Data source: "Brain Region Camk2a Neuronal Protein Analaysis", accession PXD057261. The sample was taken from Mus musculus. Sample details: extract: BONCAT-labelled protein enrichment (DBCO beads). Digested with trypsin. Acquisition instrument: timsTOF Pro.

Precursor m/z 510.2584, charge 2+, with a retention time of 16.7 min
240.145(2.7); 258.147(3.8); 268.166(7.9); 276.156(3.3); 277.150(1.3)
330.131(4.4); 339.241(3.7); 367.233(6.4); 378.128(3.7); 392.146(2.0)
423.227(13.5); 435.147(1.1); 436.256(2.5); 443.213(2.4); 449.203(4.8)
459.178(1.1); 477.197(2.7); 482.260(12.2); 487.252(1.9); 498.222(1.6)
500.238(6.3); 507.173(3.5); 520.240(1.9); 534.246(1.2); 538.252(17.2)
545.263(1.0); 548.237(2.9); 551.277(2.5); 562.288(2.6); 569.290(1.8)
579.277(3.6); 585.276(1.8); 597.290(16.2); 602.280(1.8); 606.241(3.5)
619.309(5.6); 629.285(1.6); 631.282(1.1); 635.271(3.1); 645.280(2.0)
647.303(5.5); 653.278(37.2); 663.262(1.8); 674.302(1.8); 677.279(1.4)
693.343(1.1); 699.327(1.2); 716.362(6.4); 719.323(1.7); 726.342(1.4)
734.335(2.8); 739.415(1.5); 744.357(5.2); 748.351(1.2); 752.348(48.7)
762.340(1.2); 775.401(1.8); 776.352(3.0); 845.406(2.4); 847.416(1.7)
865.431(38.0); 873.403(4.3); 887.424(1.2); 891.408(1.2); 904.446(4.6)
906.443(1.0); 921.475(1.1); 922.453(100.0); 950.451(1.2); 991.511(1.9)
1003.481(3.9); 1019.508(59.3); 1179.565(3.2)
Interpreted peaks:
m/z 922.453: y8
m/z 1019.508: p
m/z 752.348: y6
m/z 865.431: y7
m/z 653.278: y5
m/z 538.252: y4
m/z 597.290: b6
m/z 423.227: y3
m/z 482.260: b5
m/z 268.166: b3
m/z 716.362: a7
m/z 367.233: b4
m/z 744.357: b7
m/z 904.446: y8-H2O
m/z 330.131: VDD internal
m/z 873.403: b8
m/z 258.147: y2-H2O
m/z 378.128: DDF internal
m/z 339.241: a4
m/z 579.277: b6-H2O
m/z 507.173: DDFE internal
m/z 276.156: y2
m/z 635.271: y5-H2O
m/z 734.335: y6-H2O
m/z 477.197: VDDF internal
m/z 845.406: a8
m/z 443.213: LVDD internal
m/z 392.146: DFE internal
m/z 520.240: y4-H2O
m/z 569.290: a6
m/z 847.416: y7-H2O
m/z 726.342: b7-H2O
Best hit: PGLVDDFEK
Probability: 99%
Runners-up: -
Mass error: +5.0 ppm; Intensity explained: 83%; Bond coverage: 8 of 8; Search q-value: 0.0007; Species: Mus musculus